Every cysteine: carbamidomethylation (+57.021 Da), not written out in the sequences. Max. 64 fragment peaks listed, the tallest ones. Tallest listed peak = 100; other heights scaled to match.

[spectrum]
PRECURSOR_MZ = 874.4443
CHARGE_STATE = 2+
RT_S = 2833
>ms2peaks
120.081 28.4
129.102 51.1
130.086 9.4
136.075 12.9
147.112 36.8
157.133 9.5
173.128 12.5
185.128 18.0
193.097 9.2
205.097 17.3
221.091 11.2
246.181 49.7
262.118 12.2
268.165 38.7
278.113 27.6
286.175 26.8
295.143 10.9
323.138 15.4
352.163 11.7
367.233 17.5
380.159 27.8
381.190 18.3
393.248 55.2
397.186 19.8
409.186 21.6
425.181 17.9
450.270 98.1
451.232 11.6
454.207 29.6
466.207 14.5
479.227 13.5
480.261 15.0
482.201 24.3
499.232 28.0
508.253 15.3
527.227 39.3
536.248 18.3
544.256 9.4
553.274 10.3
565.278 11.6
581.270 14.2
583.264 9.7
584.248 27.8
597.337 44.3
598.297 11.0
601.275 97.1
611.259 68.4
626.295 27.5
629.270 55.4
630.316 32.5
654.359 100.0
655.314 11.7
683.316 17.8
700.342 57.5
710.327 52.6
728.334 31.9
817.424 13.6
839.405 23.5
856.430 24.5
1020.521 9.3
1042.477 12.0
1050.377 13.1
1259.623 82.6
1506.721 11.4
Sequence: KLEEDLTLIEDTNSK (uncertain)
Measured neutral mass: 1746.874 Da
Fragment assignments: {"129.102": "y1-H2O", "147.112": "y1", "451.232": "y8-H2O^2+", "1506.721": "y13", "130.086": "y1-NH3", "1020.521": "y9"}

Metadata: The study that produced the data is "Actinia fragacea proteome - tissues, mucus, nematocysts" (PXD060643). Organism(s): Actinia fragacea. The sample: material: nematocysts; extract: SDT buffer protein extract, trypsin digest. Protease for the digest: trypsin. Note that the instrument was Q Exactive HF.